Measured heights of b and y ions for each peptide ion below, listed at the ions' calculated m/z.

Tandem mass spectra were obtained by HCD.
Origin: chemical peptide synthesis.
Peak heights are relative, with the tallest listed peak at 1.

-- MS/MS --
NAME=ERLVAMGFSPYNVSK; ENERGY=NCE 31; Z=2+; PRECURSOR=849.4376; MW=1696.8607
mz	I	assignment
147.113	0.49	y1
234.145	0.83	y2
286.151	0.10	b2
333.213	0.19	y3
447.256	0.19	y4
496.255	0.11	b9(2+)
498.303	0.12	b4
544.781	0.12	b10(2+)
569.341	0.12	b5
626.313	0.06	b11(2+)
683.335	0.08	b12(2+)
700.381	0.24	b6
707.372	0.27	y6
732.869	0.18	b13(2+)
757.403	0.14	b7
784.916	0.13	y14(2+)
794.404	0.11	y7
904.471	0.34	b8
941.473	0.06	y8
991.503	1.00	b9
998.494	0.06	y9
1129.535	0.06	y10
1200.572	0.06	y11
1251.619	0.36	b11
1365.662	0.54	b12
1464.730	0.17	b13
1551.762	0.09	b14

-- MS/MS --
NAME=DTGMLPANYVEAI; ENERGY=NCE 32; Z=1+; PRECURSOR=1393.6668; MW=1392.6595
mz	I	assignment
217.082	0.10	b2
274.103	0.51	b3
405.144	1.00	b4
518.228	0.73	b5
686.318	0.11	b7
800.361	0.15	b8
876.446	0.77	y8
963.424	0.47	b9
989.530	0.13	y9
1062.492	0.12	b10

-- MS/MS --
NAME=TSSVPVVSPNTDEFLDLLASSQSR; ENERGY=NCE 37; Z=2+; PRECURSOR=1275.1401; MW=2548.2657
mz	I	assignment
175.119	0.14	y1
189.087	0.23	b2
262.151	0.10	y2
276.119	0.23	b3
375.187	0.07	b4
390.210	0.09	y3
472.240	0.08	b5
477.242	0.21	y4
564.274	0.38	y5
571.309	0.06	b6
635.311	0.54	y6
748.395	0.32	y7
861.479	1.00	y8
896.939	0.03	y16(2+)
940.455	0.01	y17(2+)
976.506	0.31	y9
1088.050	0.01	y20(2+)
1089.590	0.19	y10
1236.658	0.20	y11
1365.701	0.28	y12
1480.728	0.09	y13
1581.776	0.07	y14
1695.818	0.05	y15
1792.871	0.39	y16
1879.903	0.25	y17
1978.972	0.08	y18

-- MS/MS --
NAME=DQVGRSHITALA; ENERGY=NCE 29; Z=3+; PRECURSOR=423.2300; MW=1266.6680
mz	I	assignment
203.139	0.07	y2
244.093	0.18	b2
343.161	0.02	b3
390.691	0.41	b7(2+)
447.233	0.31	b8(2+)
497.757	0.59	b9(2+)
533.275	1.00	b10(2+)
589.817	0.08	b11(2+)
643.316	0.03	b6
780.375	0.26	b7
893.459	0.03	b8
1065.544	0.04	b10